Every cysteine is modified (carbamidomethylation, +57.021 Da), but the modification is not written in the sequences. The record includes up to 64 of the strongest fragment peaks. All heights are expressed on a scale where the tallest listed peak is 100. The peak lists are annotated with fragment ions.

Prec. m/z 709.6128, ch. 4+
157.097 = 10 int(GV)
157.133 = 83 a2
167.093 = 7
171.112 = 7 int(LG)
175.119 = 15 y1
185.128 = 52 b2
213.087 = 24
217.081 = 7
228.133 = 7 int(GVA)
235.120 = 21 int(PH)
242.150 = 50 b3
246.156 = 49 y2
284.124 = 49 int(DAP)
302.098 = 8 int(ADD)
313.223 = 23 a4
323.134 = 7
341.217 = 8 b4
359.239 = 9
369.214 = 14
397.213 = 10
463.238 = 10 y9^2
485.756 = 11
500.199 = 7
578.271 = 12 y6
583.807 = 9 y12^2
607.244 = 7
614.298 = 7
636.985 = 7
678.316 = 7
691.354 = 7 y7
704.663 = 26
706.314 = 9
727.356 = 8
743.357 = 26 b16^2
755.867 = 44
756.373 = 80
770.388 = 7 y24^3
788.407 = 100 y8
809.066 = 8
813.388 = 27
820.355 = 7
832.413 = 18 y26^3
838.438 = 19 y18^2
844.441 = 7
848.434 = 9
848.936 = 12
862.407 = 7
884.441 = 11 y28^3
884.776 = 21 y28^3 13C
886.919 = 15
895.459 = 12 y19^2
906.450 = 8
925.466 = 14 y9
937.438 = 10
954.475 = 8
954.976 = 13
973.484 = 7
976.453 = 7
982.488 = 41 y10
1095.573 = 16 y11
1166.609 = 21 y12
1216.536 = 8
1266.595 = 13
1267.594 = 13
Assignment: ALGVADDAPHVNPNGGAIAIGHPLGMSGAR
Estimated probability: 99%
PTMs: none
Precursor mass error: -0.9 ppm
Intensity explained: 61%
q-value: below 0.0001
From protein: Beta-ketoadipyl-CoA thiolase (SPO0758, Q5LVE4)
Species: Ruegeria pomeroyi
Observed mass: 2834.422 Da
Stretches of unproven order: A1-L2, A5-D6, D7-V11, P13-G16, A17-I18, G25-G28

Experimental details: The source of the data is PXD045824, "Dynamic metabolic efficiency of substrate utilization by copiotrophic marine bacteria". The study's record names Alteromonas macleodii and Ruegeria pomeroyi DSS-3. Experimental condition: strain: DSS-3; material: cells; medium: acetate. Proteolysis was carried out with trypsin. The peptides were measured on Orbitrap Fusion.